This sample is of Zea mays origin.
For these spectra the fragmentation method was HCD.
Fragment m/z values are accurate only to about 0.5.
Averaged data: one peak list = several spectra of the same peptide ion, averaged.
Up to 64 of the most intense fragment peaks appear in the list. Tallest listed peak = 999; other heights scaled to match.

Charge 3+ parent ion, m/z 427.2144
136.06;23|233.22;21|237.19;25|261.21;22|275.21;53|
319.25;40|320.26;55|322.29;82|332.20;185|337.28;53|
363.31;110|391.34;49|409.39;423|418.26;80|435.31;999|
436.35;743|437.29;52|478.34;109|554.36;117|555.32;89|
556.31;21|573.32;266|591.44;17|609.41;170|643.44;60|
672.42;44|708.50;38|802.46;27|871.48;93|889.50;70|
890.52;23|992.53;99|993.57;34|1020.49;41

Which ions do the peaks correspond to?
Y immonium (136.06), b2 (320.26), y3 (391.34), b3-NH3 (418.26), b3 (435.31), y4 (478.34), b4-H2O (554.36), y5-H2O (591.44), y5 (609.41), y6 (708.50), b6 (802.46), b7-H2O (871.48), b7 (889.50), b7 isotope (890.52), a8 (992.53), b8 (1020.49)

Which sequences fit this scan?
RYDHVMSMIK
Assignment confidence: 0.99

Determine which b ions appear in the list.
b2, b3, b6, b7 and b8.

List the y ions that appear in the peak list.
y3, y4, y5 and y6.

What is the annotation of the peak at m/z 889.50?
m/z 889.50 is assigned as b7, that is, the first 7 residues (RYDHVMS), charge 1+.

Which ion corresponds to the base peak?
The peak at m/z 435.31 is assigned to b3, which represents the first 3 residues (RYD), charge 1+.